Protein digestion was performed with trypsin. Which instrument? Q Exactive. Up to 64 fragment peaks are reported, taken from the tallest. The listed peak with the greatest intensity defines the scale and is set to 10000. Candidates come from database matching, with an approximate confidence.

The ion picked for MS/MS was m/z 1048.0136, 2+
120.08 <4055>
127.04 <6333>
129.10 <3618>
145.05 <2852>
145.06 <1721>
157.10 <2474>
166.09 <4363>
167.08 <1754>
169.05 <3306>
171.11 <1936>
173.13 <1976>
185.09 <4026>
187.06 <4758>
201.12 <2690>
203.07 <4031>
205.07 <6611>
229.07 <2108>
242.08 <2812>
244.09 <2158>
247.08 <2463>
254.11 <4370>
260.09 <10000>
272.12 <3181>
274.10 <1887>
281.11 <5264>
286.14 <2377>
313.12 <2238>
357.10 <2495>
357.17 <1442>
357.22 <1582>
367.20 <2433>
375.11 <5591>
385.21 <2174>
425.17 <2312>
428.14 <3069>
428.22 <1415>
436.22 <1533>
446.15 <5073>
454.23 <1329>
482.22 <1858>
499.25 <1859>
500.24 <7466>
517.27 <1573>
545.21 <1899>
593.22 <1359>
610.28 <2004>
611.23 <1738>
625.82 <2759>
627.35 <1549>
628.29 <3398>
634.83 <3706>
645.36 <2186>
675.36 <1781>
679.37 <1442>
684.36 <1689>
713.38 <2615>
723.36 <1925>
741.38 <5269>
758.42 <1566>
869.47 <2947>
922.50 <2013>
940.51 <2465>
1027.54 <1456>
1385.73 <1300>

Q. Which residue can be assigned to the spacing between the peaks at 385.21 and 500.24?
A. The separation is 115.03, consistent with aspartate (D) at residue mass 115.03.

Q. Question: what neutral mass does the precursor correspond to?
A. The neutral mass is 2094.013 Da, from (m/z − 1.00728) × 2.

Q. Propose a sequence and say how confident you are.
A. PSSLDQLKASGTTVVADSGDF (99%)

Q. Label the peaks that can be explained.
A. {"y1": 166.09, "y2": 281.11, "y4": 425.17, "y6": 611.23, "b2": 185.09, "b3": 272.12, "b4": 385.21, "b5": 500.24, "b6": 628.29, "b7": 741.38, "b8": 869.47, "b9": 940.51, "b10": 1027.54, "b14": 1385.73, "y6-H2O": 593.22, "b2-H2O": 167.08, "b3-H2O": 254.11, "b4-H2O": 367.20, "b5-H2O": 482.22, "b6-H2O": 610.28, "b7-H2O": 723.36, "b9-H2O": 922.50, "b13-H2O++": 634.83, "b14-H2O++": 684.36, "a2": 157.10, "a7": 713.38, "int(SG)": 145.06, "int(VA)": 171.11, "int(SL-CO)": 173.13, "int(SL)": 201.12, "int(DS)": 203.07, "int(DSG-H2O)": 242.08, "int(DQ)": 244.09, "int(DSG)": 260.09, "int(ADS)": 274.10, "int(VAD)": 286.14, "int(DSGD)": 375.11, "F immonium": 120.08}

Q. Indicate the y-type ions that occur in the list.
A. y1, y2, y4 and y6.

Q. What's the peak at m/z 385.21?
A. m/z 385.21 is labelled b4, which refers to the first 4 residues (PSSL), charge 1+.

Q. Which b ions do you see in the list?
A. b2, b3, b4, b5, b6, b7, b8, b9, b10 and b14.

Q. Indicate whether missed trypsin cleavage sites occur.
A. 1 skipped, after K8.